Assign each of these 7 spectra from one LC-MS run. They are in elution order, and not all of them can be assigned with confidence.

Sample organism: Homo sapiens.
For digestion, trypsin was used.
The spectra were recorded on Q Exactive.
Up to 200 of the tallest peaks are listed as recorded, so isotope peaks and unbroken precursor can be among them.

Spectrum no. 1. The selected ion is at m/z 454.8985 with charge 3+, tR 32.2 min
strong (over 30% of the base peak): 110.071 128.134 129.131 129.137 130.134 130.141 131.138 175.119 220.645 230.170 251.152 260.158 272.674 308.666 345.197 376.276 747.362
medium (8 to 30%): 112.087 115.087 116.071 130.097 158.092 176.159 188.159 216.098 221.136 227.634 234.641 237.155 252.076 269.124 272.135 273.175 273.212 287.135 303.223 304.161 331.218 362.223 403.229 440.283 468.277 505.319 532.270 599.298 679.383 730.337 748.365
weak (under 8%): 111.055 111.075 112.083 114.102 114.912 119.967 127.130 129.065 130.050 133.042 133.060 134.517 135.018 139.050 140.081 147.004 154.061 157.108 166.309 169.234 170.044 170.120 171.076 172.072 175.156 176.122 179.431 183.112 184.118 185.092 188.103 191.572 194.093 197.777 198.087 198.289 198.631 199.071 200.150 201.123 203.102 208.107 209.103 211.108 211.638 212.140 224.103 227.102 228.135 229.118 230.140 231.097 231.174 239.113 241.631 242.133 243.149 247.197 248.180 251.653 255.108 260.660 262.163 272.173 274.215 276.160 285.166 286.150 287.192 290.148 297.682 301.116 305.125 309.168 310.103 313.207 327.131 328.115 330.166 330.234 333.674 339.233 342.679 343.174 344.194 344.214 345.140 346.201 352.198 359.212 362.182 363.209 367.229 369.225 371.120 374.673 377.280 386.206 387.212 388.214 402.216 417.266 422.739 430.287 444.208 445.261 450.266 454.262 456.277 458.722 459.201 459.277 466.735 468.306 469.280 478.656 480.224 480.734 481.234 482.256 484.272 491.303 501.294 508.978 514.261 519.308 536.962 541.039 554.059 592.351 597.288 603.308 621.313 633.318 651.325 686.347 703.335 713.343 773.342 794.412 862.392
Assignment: (tmt)-DRN(deam)NTEVER, 0.99
Backbone bonds with an ion: 8 of 8 | Protein match: E3 ubiquitin-protein ligase RNF213 (RNF213, Q63HN8) | Protein positions: 1600-1608 | Stretches of unproven order: none
Marked peaks:
130.141  reporter
175.119  y1+
129.131  reporter
131.138  reporter
130.134  reporter
128.134  reporter
129.137  reporter
230.170  whole tag
308.666  b3++
345.197  b1+
747.362  y6+
251.152  b2++
112.087  imm R-NH3
158.092  y1-NH3+
403.229  y3+
730.337  y6-NH3+
287.135  y2-NH3+
748.365  y6+ isotope
304.161  y2+
599.298  b3-NH3+
532.270  y4+
480.734  b6++
345.140  internal NTE
484.272  b2-NH3+
327.131  internal NTE-H2O
309.168  b3++ isotope
157.108  y1-H2O+
286.150  y2-H2O+
633.318  y5+
231.174  whole tag isotope
862.392  y7+
514.261  y4-H2O+
501.294  b2+
386.206  y3-NH3+
346.201  b1+ isotope
444.208  internal NTEV
713.343  b4-NH3+
481.234  b6++ isotope
330.166  internal TEV
176.122  y1+ isotope
127.130  reporter
251.653  b2++ isotope

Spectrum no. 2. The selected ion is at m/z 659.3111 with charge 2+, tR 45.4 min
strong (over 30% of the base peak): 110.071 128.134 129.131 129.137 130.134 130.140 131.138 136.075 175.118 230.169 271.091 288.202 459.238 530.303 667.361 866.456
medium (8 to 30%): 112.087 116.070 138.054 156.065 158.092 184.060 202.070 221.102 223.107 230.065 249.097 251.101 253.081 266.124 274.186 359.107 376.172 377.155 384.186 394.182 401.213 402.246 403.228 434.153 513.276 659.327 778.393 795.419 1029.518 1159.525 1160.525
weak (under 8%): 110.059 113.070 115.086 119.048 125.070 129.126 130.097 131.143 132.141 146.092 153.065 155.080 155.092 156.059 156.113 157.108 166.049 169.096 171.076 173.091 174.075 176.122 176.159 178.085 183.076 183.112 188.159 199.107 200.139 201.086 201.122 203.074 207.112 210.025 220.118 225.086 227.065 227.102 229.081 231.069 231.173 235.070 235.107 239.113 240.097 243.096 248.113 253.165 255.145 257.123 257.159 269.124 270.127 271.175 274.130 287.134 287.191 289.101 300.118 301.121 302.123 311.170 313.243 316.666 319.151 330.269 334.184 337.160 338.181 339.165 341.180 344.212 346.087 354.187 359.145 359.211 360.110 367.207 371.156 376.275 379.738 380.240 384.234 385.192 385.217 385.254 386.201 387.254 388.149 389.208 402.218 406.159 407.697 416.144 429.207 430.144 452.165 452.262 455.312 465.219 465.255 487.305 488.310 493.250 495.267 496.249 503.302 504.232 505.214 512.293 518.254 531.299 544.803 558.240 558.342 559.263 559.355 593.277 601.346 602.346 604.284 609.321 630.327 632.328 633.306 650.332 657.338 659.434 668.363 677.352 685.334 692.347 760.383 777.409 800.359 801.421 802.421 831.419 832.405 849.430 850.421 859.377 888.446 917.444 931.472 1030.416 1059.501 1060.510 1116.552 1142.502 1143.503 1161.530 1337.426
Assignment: (tmt)-GGDPEDN(deam)DIR, 0.99
Backbone bonds with an ion: 8 of 9 | Protein match: Mannosyl-oligosaccharide 1,2-alpha-mannosidase IB (MAN1A2, O60476) | Protein positions: 169-178 | Stretches of unproven order: P4-E5
Marked peaks:
175.118  y1+
129.137  reporter
130.140  reporter
129.131  reporter
288.202  y2+
131.138  reporter
130.134  reporter
230.169  whole tag
128.134  reporter
459.238  b3+
158.092  y1-NH3+
403.228  y3+
112.087  imm R-NH3
271.175  y2-NH3+
859.377  y7+
157.108  y1-H2O+
800.359  b6+
176.122  y1+ isotope
231.173  whole tag isotope
518.254  y4+
1030.416  b8+
385.217  y3-H2O+
344.212  b2+
129.126  reporter
131.143  reporter
657.338  a5+
685.334  b5+
132.141  reporter isotope
287.191  b1+
386.201  y3-NH3+

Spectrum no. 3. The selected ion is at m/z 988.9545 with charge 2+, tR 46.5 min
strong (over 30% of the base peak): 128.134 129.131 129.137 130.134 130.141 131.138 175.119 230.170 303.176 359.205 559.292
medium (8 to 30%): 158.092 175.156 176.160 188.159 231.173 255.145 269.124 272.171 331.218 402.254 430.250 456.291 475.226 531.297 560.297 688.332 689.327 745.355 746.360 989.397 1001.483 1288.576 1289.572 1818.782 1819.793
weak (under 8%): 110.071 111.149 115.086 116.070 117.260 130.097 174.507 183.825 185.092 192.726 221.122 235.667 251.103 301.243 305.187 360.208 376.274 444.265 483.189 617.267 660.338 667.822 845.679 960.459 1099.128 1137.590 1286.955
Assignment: (tmt)-EAEEGPTGASESQDSPR picked at isotope +1, 0.99
Backbone bonds with an ion: 8 of 16 | Protein match: SH3 and PX domain-containing protein 2A (SH3PXD2A, Q5TCZ1) | Protein positions: 533-549 | Stretches of unproven order: E1-A2, P6-E11, S12-D14
Marked peaks:
130.141  reporter
129.131  reporter
129.137  reporter
130.134  reporter
230.170  whole tag
131.138  reporter
128.134  reporter
175.119  y1+
359.205  y3+
559.292  b3+
255.145  y2-NH3+
689.327  y6+
746.360  b5+ isotope
688.332  b4+
272.171  y2+
531.297  a3+
402.254  a2+
560.297  b3+ isotope
430.250  b2+
331.218  a1+
158.092  y1-NH3+
1289.572  y13+ isotope
231.173  whole tag isotope
1288.576  y13+
745.355  b5+
660.338  a4+
360.208  y3+ isotope
185.092  internal SP

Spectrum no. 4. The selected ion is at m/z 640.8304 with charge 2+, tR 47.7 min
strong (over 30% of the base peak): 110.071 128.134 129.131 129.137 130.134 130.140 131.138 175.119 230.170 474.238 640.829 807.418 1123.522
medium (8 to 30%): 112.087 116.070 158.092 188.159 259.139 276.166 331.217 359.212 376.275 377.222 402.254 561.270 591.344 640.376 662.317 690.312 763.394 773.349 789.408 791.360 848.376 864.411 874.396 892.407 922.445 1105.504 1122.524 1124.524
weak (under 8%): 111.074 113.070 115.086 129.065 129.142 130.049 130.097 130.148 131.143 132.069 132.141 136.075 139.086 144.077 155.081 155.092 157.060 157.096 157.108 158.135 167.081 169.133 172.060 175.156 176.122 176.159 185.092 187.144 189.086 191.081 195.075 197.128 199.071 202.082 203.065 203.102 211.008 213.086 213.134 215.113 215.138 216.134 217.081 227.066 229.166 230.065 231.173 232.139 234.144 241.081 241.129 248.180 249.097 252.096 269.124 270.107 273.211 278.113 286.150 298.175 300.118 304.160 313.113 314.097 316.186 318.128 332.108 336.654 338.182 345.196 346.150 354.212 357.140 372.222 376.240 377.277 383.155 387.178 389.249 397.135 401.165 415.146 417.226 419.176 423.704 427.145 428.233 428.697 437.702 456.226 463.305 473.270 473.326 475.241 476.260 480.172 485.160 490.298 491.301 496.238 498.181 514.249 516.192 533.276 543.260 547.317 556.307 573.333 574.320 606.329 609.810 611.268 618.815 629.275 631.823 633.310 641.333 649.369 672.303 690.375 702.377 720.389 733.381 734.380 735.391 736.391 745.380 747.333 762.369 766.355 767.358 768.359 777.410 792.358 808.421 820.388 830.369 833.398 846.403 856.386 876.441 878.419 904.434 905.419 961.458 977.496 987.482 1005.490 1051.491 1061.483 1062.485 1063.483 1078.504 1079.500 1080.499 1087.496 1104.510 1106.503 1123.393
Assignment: (tmt)-EN(deam)SETTLTR, 0.99
Backbone bonds with an ion: 8 of 8 | Protein match: Ladinin-1 (LAD1, O00515) | Protein positions: 383-391 | Stretches of unproven order: none
Marked peaks:
130.140  reporter
129.137  reporter
128.134  reporter
129.131  reporter
130.134  reporter
131.138  reporter
474.238  b2+
807.418  y7+
175.119  y1+
230.170  whole tag
640.829  p++
690.312  b4+
922.445  y8+
359.212  b1+
158.092  y1-NH3+
591.344  y5+
259.139  y2-NH3+
791.360  b5+
331.217  a1+
874.396  b6-H2O+
561.270  b3+
892.407  b6+
773.349  b5-H2O+
662.317  a4+
112.087  imm R-NH3
789.408  y7-H2O+
864.411  a6+
276.166  y2+
631.823  p-H2O++
187.144  internal TL-CO
185.092  internal TT-H2O
199.071  internal SE-H2O
215.138  internal TL
217.081  internal SE
904.434  y8-H2O+
905.419  y8-NH3+
372.222  y3-NH3+
389.249  y3+
490.298  y4+
977.496  a7+
641.333  p++ isotope
543.260  b3-H2O+
1005.490  b7+
129.142  reporter
808.421  y7+ isotope
298.175  internal TTL-H2O
720.389  y6+
203.102  internal TT
131.143  reporter
130.148  reporter
314.097  internal N(deam)SE-H2O
318.128  internal SET
157.108  y1-H2O+
189.086  internal SE-CO
300.118  internal SET-H2O
473.270  y4-NH3+
176.122  y1+ isotope
332.108  internal N(deam)SE
533.276  a3+
231.173  whole tag isotope
197.128  internal TL-H2O
419.176  internal SETT
672.303  b4-H2O+
456.226  b2-H2O+
987.482  b7-H2O+
203.065  internal N(deam)S
475.241  b2+ isotope
316.186  internal TTL
491.301  y4+ isotope
132.141  reporter isotope
574.320  y5-NH3+
573.333  y5-H2O+
702.377  y6-H2O+
792.358  b5+ isotope

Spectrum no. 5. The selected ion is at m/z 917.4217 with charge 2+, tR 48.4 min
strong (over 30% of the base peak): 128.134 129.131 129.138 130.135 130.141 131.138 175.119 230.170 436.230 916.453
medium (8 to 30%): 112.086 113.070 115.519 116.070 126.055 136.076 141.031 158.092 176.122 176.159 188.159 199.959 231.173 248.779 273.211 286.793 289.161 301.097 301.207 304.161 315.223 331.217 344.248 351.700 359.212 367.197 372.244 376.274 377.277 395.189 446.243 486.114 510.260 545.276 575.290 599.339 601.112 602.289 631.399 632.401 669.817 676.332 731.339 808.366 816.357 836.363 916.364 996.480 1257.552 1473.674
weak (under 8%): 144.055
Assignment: (tmt)-ESETC(cam)PPAEPSENR picked at isotope +2, 0.99
Backbone bonds with an ion: 8 of 13 | Protein match: Fibrosin-1-like protein (FBRSL1, Q9HCM7) | Protein positions: 121-134 | Stretches of unproven order: P6-E9, P10-E12
Marked peaks:
129.131  reporter
129.138  reporter
131.138  reporter
130.141  reporter
130.135  reporter
230.170  whole tag
128.134  reporter
175.119  y1+
602.289  y5+
158.092  y1-NH3+
359.212  b1+
836.363  b5+
395.189  internal PPAE
676.332  b4+
575.290  b3+
1257.552  y11+
996.480  y9+
289.161  y2+
331.217  a1+
112.086  imm R-NH3
446.243  b2+
176.122  y1+ isotope
808.366  a5+
231.173  whole tag isotope

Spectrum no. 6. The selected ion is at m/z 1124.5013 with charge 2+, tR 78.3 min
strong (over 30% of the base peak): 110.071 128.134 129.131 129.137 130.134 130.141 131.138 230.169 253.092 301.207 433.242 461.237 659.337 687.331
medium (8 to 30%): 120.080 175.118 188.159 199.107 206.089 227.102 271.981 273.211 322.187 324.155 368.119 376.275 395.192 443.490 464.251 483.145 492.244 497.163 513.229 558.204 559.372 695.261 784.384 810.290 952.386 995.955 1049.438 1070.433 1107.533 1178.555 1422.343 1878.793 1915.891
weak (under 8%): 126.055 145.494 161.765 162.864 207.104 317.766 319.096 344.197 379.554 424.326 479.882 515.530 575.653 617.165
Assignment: (tmt)-AC(cam)PEPPPEAPTEDDHDEL, 0.90
Backbone bonds with an ion: 7 of 17 | Protein match: Glucosidase 2 subunit beta (PRKCSH, P14314) | Protein positions: 511-528 | Stretches of unproven order: P3-E4, P6-E8, P10-D14, H15-L18
Marked peaks:
687.331  b4+
461.237  b2+
110.071  imm H
659.337  a4+
128.134  reporter
129.137  reporter
131.138  reporter
230.169  whole tag
130.141  reporter
130.134  reporter
129.131  reporter
253.092  internal DH
433.242  a2+
301.207  b1+
273.211  a1+
784.384  b5+
368.119  internal DDH
227.102  internal PE
1107.533  b8+
324.155  internal PEP
513.229  y4+
558.204  internal PTEDD
497.163  internal EDDH
1070.433  y9+
395.192  internal PPEA
695.261  internal PTEDDH
492.244  internal PPPEA
199.107  internal PT
483.145  internal DDHD

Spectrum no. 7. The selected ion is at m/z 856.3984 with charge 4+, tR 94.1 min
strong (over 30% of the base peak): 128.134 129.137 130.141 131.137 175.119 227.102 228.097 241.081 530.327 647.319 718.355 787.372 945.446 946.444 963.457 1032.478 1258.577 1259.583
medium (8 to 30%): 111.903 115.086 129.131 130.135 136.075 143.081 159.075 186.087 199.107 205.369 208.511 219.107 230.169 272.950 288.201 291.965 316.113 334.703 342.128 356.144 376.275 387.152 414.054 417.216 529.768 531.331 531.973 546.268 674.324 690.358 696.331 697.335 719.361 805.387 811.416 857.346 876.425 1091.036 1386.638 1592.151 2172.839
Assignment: (tmt)-DNSTASASLASNGTSGGQEAGAPEEEEDELLR picked at isotope +1, 0.80; alternatively (tmt)-DNSTASASLASN(deam)GTSGGQEAGAPEEEEDELLR, 0.05
Protein match: Remodeling and spacing factor 1 (RSF1, Q96T23) | Protein positions: 1396-1427
Marked peaks, assuming the first:
175.119  y1+
945.446  b8-H2O+
1259.583  y10+ isotope
130.141  reporter
1258.577  y10+
227.102  internal PE
718.355  b5+
131.137  reporter
530.327  y4+
129.137  reporter
963.457  b8+
128.134  reporter
787.372  b6-H2O+
647.319  b4+
946.444  b8-H2O+ isotope
1032.478  y8+
719.361  b5+ isotope
199.107  internal PE-CO
230.169  whole tag
805.387  b6+
130.135  reporter
1386.638  y12+
876.425  b7+
288.201  y2+
531.331  y4+ isotope
129.131  reporter
690.358  a5+
546.268  b3+
356.144  internal PEE
159.075  internal AS
186.087  internal GQ